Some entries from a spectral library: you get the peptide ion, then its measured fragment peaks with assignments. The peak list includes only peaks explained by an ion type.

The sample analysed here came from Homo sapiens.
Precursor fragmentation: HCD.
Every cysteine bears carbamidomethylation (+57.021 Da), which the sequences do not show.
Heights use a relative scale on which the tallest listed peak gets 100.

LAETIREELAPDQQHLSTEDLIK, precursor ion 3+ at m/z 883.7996
mz 110.072 intensity 18.8 immonium H
mz 129.103 intensity 17.0 y1-H2O
mz 130.087 intensity 22.8 y1-NH3
mz 147.114 intensity 27.3 y1
mz 157.134 intensity 6.7 a2
mz 185.129 intensity 6.7 b2
mz 213.088 intensity 12.4 internal-PD
mz 223.157 intensity 4.6 internal-HL-CO
mz 251.152 intensity 9.2 internal-HL
mz 260.198 intensity 14.8 y2
mz 341.148 intensity 17.8 internal-PDQ
mz 346.125 intensity 4.8 internal-TED
mz 373.283 intensity 15.1 y3
mz 433.159 intensity 4.9 internal-STED
mz 469.206 intensity 11.0 internal-PDQQ
mz 488.312 intensity 12.9 y4
mz 528.302 intensity 8.6 b5
mz 606.266 intensity 9.2 internal-PDQQH
mz 647.348 intensity 5.5 y11-H2O^2+
mz 647.835 intensity 9.0 y11-NH3^2+
mz 684.409 intensity 7.2 b6
mz 718.401 intensity 8.0 y6
mz 762.392 intensity 16.2 y13^2+
mz 785.456 intensity 4.8 a7
mz 797.908 intensity 5.4 b14^2+
mz 798.405 intensity 6.2 b14^2+ iso1
mz 805.434 intensity 45.2 y7
mz 813.450 intensity 10.3 b7
mz 866.444 intensity 11.4 b15^2+
mz 914.499 intensity 8.6 a8
mz 918.519 intensity 34.9 y8
mz 922.982 intensity 9.7 b16^2+
mz 942.492 intensity 31.8 b8
mz 1055.580 intensity 56.8 b9
mz 1098.622 intensity 23.1 a10
mz 1126.617 intensity 100.0 b10
mz 1130.062 intensity 4.6 b20-H2O^2+
mz 1130.544 intensity 7.8 b20-NH3^2+
mz 1139.061 intensity 29.7 b20^2+
mz 1166.615 intensity 6.6 y10-NH3
mz 1195.609 intensity 14.8 b21^2+
mz 1338.702 intensity 37.4 b12
mz 1466.765 intensity 5.9 b13
mz 1594.819 intensity 15.9 b14
mz 1595.819 intensity 17.0 b14 iso1
Match confidence: 99%

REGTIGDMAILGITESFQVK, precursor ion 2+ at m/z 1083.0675
mz 120.081 intensity 10.7 immonium F
mz 129.102 intensity 18.6 y1-H2O
mz 130.086 intensity 8.9 y1-NH3
mz 147.113 intensity 18.0 y1
mz 246.181 intensity 17.8 y2
mz 276.133 intensity 10.3 internal-FQ
mz 356.227 intensity 14.8 y3-H2O
mz 357.212 intensity 11.6 y3-NH3
mz 374.241 intensity 7.8 y3
mz 521.308 intensity 9.4 y4
mz 522.760 intensity 13.0 b10^2+
mz 557.302 intensity 10.2 b5
mz 579.303 intensity 10.4 b11^2+
mz 607.817 intensity 12.6 b12^2+
mz 608.331 intensity 49.6 y5
mz 729.351 intensity 100.0 b7
mz 813.904 intensity 18.6 b16-H2O^2+
mz 838.433 intensity 17.3 y7
mz 931.421 intensity 25.7 b9
mz 960.474 intensity 16.2 b18^2+
mz 1008.533 intensity 44.9 y9
mz 1044.521 intensity 56.7 b10
mz 1074.055 intensity 13.6 parent-H2O^2+
mz 1074.554 intensity 84.6 parent-NH3^2+
mz 1121.612 intensity 38.5 y10
mz 1157.586 intensity 67.9 b11
mz 1214.611 intensity 32.2 b12
mz 1327.710 intensity 46.8 b13
mz 1436.771 intensity 42.4 y13
mz 1557.785 intensity 30.2 b15
mz 1919.951 intensity 18.1 b18
Match confidence: 99%

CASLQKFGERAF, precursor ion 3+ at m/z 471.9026
mz 101.070 intensity 8.5 immonium Q
mz 120.080 intensity 36.6 immonium F
mz 133.042 intensity 40.0 a1
mz 166.085 intensity 4.1 y1
mz 173.128 intensity 26.3 internal-SL-CO
mz 201.122 intensity 10.8 internal-SL
mz 204.079 intensity 61.4 a2
mz 232.074 intensity 23.5 b2
mz 242.150 intensity 7.4 internal-LQ
mz 257.159 intensity 7.7 internal-QK
mz 301.095 intensity 10.8 b3-H2O
mz 319.106 intensity 20.6 b3
mz 329.180 intensity 5.4 internal-SLQ
mz 393.225 intensity 5.1 y3
mz 414.179 intensity 12.1 b4-H2O
mz 427.729 intensity 13.2 y7^2+
mz 432.186 intensity 3.6 b4
mz 465.896 intensity 5.7 parent-H2O^3+
mz 466.231 intensity 8.1 parent-NH3^3+
mz 482.751 intensity 20.0 y8-H2O^2+
mz 483.244 intensity 24.1 y8-NH3^2+
mz 491.758 intensity 8.2 y8^2+
mz 522.267 intensity 3.7 y4
mz 548.300 intensity 12.1 y9^2+
mz 579.286 intensity 85.4 y5
mz 583.302 intensity 12.7 y10-NH3^2+
mz 591.814 intensity 64.7 y10^2+
mz 618.323 intensity 3.6 y11-H2O^2+
mz 627.336 intensity 29.2 y11^2+
mz 726.353 intensity 100.0 y6
mz 854.451 intensity 37.5 y7
mz 965.477 intensity 4.0 y8-NH3
mz 982.507 intensity 13.0 y8
Match confidence: 99%